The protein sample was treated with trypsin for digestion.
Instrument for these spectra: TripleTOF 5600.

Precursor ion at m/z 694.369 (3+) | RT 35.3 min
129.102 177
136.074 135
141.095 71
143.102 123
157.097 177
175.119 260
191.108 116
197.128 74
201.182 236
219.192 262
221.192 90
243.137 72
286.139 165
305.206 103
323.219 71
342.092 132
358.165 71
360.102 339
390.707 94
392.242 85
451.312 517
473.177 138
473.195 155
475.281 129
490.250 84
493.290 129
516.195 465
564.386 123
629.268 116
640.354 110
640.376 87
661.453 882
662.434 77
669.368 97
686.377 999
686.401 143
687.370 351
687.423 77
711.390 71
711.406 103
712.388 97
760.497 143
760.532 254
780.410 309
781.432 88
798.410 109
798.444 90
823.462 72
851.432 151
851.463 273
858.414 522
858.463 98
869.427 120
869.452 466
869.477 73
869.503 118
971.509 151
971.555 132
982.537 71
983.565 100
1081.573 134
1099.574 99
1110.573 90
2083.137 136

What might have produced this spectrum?
(itraq8)-STFASAIQIGDPVSIDR (secure, 99%)

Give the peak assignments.
y1 +R = 175.119, y4 +SID = 490.250, y6 +PV = 686.377, y8 +GD = 858.414, y9 +I = 971.509, y10 +Q = 1099.574, b1 +(itraq8)-S = 392.242, b2 +T = 493.290, b3 +F = 640.354, b4 +A = 711.390, b5 +S = 798.444, b6 +A = 869.477, b7 +I = 982.537, y6-NH3 = 669.368, y10-H2O = 1081.573, y14-H2O++ = 712.388, b2-H2O = 475.281, b5-H2O = 780.410, b6-H2O = 851.463, int. IGD = 286.139